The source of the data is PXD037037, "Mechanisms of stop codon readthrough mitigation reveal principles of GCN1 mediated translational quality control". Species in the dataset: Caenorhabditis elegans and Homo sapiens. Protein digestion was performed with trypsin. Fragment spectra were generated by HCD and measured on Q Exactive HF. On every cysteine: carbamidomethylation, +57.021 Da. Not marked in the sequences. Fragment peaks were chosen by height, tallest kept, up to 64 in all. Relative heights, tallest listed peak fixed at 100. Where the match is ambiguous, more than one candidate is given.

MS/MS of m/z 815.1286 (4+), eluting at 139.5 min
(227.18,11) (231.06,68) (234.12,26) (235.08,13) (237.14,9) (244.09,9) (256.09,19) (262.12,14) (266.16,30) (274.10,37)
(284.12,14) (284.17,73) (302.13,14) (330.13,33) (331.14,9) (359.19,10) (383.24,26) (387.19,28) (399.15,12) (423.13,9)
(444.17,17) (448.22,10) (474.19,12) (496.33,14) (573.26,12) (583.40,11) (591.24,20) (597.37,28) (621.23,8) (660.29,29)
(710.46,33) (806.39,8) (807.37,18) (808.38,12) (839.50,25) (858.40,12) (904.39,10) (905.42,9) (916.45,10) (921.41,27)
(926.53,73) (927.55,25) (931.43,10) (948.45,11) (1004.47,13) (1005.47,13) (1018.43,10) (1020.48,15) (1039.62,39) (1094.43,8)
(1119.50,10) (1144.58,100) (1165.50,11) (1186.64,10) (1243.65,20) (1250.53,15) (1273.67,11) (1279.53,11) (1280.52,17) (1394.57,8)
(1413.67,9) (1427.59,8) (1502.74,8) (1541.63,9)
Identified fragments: 284.17 y2 +HK, 383.24 y3 +V, 496.33 y4 +L, 597.37 y5 +T, 710.46 y6 +L, 839.50 y7 +E, 926.53 y8 +S, 1039.62 y9 +L, 1186.64 y10 +M(+15.99), 1273.67 y11 +S, 1502.74 y13 +DN, 905.42 y15++ +CF, 1004.47 y17++ +PT, 1119.50 y19++ +DD, 231.06 b2 +DD, 330.13 b3 +V, 444.17 b4 +N, 591.24 b5 +F, 1020.48 b9, 1250.53 b11 +DD, 266.16 y2-H2O, 302.13 a3, 234.12 internal-NF-CO, 235.08 internal-SM(+15.99), 237.14 internal-VH, 262.12 internal-NF, 423.13 internal-CFD, 474.19 internal-SRDD, 621.23 internal-PTCFD
Rank 1: DDVNFSVSRDDPTCFDNSM(+15.99)LSELTLVHK
Certainty: 99%
Mass error: +6.1 ppm; Intensity explained: 54%; Protein: adenosine deaminase (adah-1, H2KYI5); Residues: 322-349